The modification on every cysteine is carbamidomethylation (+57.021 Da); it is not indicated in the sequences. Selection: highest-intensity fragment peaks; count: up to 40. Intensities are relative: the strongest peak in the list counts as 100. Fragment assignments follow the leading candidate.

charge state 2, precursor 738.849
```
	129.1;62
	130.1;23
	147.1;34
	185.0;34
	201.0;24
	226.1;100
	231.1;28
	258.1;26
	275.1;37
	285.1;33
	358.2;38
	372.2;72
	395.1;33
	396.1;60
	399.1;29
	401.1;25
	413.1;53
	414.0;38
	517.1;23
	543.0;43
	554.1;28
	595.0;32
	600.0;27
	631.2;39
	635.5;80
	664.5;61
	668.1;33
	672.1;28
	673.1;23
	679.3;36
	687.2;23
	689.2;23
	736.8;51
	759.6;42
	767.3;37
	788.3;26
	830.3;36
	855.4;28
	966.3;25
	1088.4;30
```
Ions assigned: 147.1 is y1 +K, 275.1 is y2 +K, 372.2 is y3 +P, 788.3 is y6 +WDD, 413.1 is b3 +QFH, 689.2 is b5 +FE, 129.1 is y1-18, 396.1 is b3-17, 672.1 is b5-17, 258.1 is b2-18 or y2-17, 395.1 is b3-18 or y6^2+
Peptide: QFHFEWDDPKK (high, 99%)
Chemical formula: C70H93N17O19; Theoretical neutral mass: 1475.6834 Da; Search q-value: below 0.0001; Taxon: Trichodesmium erythraeum

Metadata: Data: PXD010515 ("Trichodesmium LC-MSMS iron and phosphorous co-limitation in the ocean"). Sample source (organism): Trichodesmium erythraeum IMS101. The sample: strain: IMS101. The enzyme used for digestion was trypsin. The mass spectrometer was Orbitrap Fusion. The fragment scans are low resolution (about ±0.5 m/z).